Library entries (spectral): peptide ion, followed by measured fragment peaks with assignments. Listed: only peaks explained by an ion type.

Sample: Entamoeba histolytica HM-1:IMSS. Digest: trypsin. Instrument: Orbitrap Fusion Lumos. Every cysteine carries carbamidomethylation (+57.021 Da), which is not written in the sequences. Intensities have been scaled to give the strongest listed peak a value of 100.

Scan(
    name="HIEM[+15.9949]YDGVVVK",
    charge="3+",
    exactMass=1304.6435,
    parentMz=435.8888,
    moz=[136.076,147.113,527.228,380.193,501.339,246.181,362.182,251.151,223.155,256.166,616.367,345.249,272.124,264.117,371.193,414.556,463.230,779.429,690.290,279.098,171.149,798.340,897.414,199.143,173.128,662.299,157.097],
    rel_int=[100.0,40.0,27.9,24.2,21.2,18.1,16.2,15.4,13.7,13.3,11.9,11.9,8.9,8.6,6.6,5.2,4.3,4.3,4.2,4.0,3.9,3.7,3.5,3.4,3.2,3.1,2.9],
    label=["imm. Y","y1","b4","b3","y5","y2","b3-H2O","b2","a2","int(GVV)","y6","y3","int(DGV)","b4²⁺","int(DGVV)","precursor-CH4SO³⁺","b4-CH4SO","y7","b5","int(YD)","int(VV-CO)","b7-CH4SO","b8-CH4SO","int(VV)","y3²⁺","a5","int(GV)"]
)
Match confidence: 99%

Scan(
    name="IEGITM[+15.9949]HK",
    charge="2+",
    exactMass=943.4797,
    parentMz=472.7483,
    moz=[215.139,638.360,702.359,129.102,243.134,767.405,284.173,831.407,532.256,407.200,147.113,300.155,110.071,813.388,102.055,266.161,130.086,468.256,645.333],
    rel_int=[100.0,80.0,71.6,52.5,44.9,37.2,36.0,35.2,29.8,29.7,27.9,23.2,16.7,16.4,16.0,14.6,14.6,12.8,8.7],
    label=["a2","y6-CH4SO","y6","y1-H2O","b2","y7-CH4SO","y2","y7","y4","y7-H2O²⁺","y1","b3","imm. H","y7-H2O","imm. E","y2-H2O","y1-NH3","y4-CH4SO","y5"]
)
Match confidence: 99%

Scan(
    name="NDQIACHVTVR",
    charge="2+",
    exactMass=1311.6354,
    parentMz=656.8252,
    moz=[842.429,358.136,955.512,771.392,611.362,533.778,175.119,230.077,375.236,341.110,474.304,1083.571,533.286,471.221,648.314,478.261,244.093,202.083,274.188,340.125,421.719,599.804,386.200,839.343,306.185,369.135,212.066],
    rel_int=[100.0,50.8,40.5,32.8,24.1,20.7,19.4,17.4,15.5,10.7,9.9,9.6,8.3,7.4,7.2,6.4,6.0,5.3,4.8,4.7,4.4,4.0,3.8,3.4,3.3,3.0,3.0],
    label=["y7","b3","y8","y6","y5","y9-NH3²⁺","y1","b2","y3","b3-NH3","y4","y9","y9-H2O²⁺","b4","precursor-NH3²⁺","y8²⁺","int(DQ)","a2","y2","b3-H2O","y7²⁺","y10²⁺","y6²⁺","b7","y5²⁺","int(ACH)","b2-H2O"]
)
Match confidence: 99%

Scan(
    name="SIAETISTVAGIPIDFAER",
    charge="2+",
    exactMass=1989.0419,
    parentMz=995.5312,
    moz=[847.430,1088.572,1017.535,1375.721,522.267,1187.641,1288.688,484.240,175.119,597.324,201.123,1488.806,284.124,173.128,960.513,502.250,272.160,302.135,201.087,1589.856,615.336,637.293,684.355,326.171,401.202,830.402,375.199,415.220,884.468,215.139,383.193,187.144,702.366,183.149,673.318,211.144,1357.714],
    rel_int=[100.0,96.6,65.4,63.4,36.8,30.5,23.2,20.5,18.4,17.4,14.1,14.0,13.4,13.3,12.3,11.8,11.5,11.2,10.6,8.8,8.5,8.2,7.0,6.8,6.5,6.1,4.6,4.3,4.0,3.7,3.7,3.5,3.5,3.4,3.2,3.1,2.9],
    label=["y7","y10","y9","y13","y4","y11","y12","b5-H2O","y1","b6-H2O","b2","y14","int(AET-H2O)","a2","y8","b5","b3","int(AET)","int(AE)","y15","b6","y5","b7-H2O","int(PID)","b4","y7-NH3","y3","int(IAET)","b9-H2O","int(TI)","b4-H2O","int(TI-CO)","b7","int(IP-CO)","int(PIDFAE)","int(IP)","y13-H2O"]
)
Match confidence: 99%